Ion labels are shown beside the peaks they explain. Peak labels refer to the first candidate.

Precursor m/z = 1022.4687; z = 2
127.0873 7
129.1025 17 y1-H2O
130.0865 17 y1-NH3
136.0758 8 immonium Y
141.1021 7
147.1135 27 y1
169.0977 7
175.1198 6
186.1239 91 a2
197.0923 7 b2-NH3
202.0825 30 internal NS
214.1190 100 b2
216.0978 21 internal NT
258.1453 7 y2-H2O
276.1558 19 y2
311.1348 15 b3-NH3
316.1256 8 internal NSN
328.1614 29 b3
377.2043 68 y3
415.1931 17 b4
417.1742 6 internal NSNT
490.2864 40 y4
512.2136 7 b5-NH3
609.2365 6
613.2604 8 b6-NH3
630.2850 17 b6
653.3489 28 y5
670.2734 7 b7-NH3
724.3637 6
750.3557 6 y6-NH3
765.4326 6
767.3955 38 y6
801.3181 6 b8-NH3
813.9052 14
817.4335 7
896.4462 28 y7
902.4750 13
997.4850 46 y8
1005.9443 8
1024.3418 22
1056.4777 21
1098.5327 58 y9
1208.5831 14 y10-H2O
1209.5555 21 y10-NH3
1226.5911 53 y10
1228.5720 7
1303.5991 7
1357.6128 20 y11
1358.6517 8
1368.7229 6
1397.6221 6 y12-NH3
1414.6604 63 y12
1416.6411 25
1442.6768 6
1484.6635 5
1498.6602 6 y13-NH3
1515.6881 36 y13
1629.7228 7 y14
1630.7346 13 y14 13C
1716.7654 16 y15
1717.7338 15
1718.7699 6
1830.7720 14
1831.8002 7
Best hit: NVNSNTGMQTTENYLTEK [99%]
PTMs: none
Elemental formula: C83H134N24O34S
Calculated mass: 2042.9215 Da
Precursor mass error: +0.7 ppm
Matched intensity: 81%
Cleavages seen: 16 of 17
From protein: Cilia- and flagella-associated protein 97 (CFAP97, Q9P2B7)
Location: 50-67
Measured neutral mass: 2042.923 Da
Stretches of unproven order: N1-V2

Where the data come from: The sample comes from Homo sapiens. For digestion, trypsin was used. Precursors were fragmented using HCD.